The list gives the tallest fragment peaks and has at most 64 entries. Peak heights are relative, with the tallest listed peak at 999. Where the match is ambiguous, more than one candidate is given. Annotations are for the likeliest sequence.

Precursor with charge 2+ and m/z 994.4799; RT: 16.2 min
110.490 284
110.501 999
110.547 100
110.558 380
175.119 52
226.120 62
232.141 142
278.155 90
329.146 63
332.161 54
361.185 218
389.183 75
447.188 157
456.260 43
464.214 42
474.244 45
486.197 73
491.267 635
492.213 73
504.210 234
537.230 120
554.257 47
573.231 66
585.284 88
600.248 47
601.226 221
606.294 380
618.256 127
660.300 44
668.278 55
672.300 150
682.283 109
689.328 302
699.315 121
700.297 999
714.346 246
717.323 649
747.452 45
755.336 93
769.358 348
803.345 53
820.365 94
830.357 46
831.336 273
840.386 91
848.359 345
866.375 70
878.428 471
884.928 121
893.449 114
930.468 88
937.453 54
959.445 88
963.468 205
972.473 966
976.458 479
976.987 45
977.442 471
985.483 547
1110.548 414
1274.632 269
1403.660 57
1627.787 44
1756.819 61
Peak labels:
175.119: y1
232.141: y2
361.185: y3
456.260: b4
606.294: b11^2
714.346: b6
878.428: y8
884.928: y16-NH3^2
893.449: y16^2
985.483: p-H2O^2
1110.548: b10
1274.632: y12
1403.660: y13
1627.787: b15
1756.819: b16
Best hit: TTPREEPLADTSVTEEGR
Probability: 0.90
Not ruled out: none close
Modifications: none | Molecular formula: C81H134N24O34 | Calculated monoisotopic mass: 1986.9494 Da | Intensity explained: 23% | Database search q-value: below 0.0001 | Protein's organism: Nitratidesulfovibrio vulgaris | Precursor neutral mass: 1986.945 Da

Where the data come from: Species listed for the study: Nitratidesulfovibrio vulgaris str. Hildenborough and Methanococcus maripaludis S2. Conditions of this sample: material: whole cells; medium: CCMA medium, anaerobic, 37 °C; time: stationary phase. Digestion of the proteins employed trypsin. Acquisition: HCD on Orbitrap Exploris 480.